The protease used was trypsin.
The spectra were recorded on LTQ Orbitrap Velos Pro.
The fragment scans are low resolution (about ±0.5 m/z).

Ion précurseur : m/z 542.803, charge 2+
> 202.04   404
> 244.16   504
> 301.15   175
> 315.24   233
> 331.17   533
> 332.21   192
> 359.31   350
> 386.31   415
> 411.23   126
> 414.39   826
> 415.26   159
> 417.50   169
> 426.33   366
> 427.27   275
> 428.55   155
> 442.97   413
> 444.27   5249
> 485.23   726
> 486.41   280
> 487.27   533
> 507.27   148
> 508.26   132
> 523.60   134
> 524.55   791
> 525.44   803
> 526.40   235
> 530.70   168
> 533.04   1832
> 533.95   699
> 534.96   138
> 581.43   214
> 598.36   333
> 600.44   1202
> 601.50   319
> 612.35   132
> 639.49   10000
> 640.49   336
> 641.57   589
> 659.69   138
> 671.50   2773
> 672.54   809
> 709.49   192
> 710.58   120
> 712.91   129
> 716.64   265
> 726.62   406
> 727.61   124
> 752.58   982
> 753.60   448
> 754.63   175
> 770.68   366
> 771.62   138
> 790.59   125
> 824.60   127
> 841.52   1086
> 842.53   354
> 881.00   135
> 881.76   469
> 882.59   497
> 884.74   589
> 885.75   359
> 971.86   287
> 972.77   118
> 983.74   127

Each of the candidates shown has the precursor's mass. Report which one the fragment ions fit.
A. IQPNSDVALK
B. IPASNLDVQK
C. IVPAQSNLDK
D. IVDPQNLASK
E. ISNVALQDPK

Pick E, ISNVALQDPK.

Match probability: 0.99
Assigned peaks: [(244.16, "y2"), (359.31, "y3"), (487.27, "y4"), (600.44, "y5"), (671.50, "y6"), (770.68, "y7"), (884.74, "y8"), (442.97, "y8++"), (315.24, "b3"), (414.39, "b4"), (485.23, "b5"), (598.36, "b6"), (726.62, "b7"), (841.52, "b8"), (752.58, "y7-H2O"), (581.43, "b6-NH3"), (386.31, "a4"), (415.26, "b4 isotope"), (601.50, "y5 isotope"), (672.54, "y6 isotope"), (727.61, "b7 isotope"), (771.62, "y7 isotope"), (842.53, "b8 isotope"), (885.75, "y8 isotope")]